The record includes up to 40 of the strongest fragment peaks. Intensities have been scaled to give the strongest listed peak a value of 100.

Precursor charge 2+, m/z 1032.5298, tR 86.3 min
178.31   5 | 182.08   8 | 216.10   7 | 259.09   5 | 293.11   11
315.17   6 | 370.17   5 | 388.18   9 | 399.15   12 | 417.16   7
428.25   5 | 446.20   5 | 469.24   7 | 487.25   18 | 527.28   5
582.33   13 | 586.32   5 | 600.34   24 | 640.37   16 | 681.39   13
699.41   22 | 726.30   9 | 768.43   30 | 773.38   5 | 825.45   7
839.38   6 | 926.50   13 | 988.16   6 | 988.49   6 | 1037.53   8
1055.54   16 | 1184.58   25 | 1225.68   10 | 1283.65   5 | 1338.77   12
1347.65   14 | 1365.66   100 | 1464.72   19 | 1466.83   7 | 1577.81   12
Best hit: ATSQVLVPSKDVLQGTEEY (0.90)
Monoisotopic mass: 2063.0423 Da; Precursor error: +1.3 ppm; Share of listed intensity explained: 72%; Bonds covered: 8 of 18; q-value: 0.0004; Termini: one end was not made by the enzyme; Stretches of unproven order: A1-Q4, P8-V12, G15-E18
Ion assignments: 182.08 y1 | 216.10 internal-SQ | 259.09 internal-EE | 293.11 y2-H2O | 315.17 internal-SQV | 370.17 b4-H2O | 388.18 b4 | 417.16 internal-GTEE | 428.25 internal-SQVL | 469.24 b5-H2O | 487.25 b5 | 527.28 internal-PSKDV | 582.33 b6-H2O | 600.34 b6 | 640.37 internal-PSKDVL | 681.39 b7-H2O | 699.41 b7 | 726.30 y6 | 839.38 y7 | 988.49 y18-NH3^2+ | 1225.68 b12 | 1338.77 b13 | 1347.65 y12-H2O | 1365.66 y12 | 1464.72 y13 | 1466.83 b14 | 1577.81 y14

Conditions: The sample derives from Homo sapiens. The digesting enzyme was chymotrypsin. Fragmentation used: HCD.